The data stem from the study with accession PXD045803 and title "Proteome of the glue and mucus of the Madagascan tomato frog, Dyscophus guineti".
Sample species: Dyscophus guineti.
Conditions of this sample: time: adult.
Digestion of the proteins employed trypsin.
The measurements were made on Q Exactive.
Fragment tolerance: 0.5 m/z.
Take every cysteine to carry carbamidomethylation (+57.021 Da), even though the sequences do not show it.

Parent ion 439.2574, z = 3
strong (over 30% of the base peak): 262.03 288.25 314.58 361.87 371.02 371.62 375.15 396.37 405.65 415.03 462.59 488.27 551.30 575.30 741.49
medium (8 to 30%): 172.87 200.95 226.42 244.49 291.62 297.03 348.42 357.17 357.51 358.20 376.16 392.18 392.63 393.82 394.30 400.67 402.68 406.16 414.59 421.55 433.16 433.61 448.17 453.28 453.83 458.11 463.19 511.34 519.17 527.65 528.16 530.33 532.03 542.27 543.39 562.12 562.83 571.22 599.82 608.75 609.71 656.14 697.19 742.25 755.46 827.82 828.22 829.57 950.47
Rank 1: VDKTSPLSLISR
Probability: 50%
Could also be: VDKTSPLSIISR, probability 50%
The I/L forms fit the peaks equally well.
Measured neutral mass: 1314.750 Da
Annotated peaks (best match):
262.03: y2
375.15: y3
488.27: y4
575.30: y5
288.25: y5^2
551.30: y10^2
608.75: y11^2
314.58: b6^2
741.49: b7
371.02: b7^2
415.03: b8^2
571.22: b11^2
357.17: y3-18
405.65: b8-18^2
376.16: y3 iso1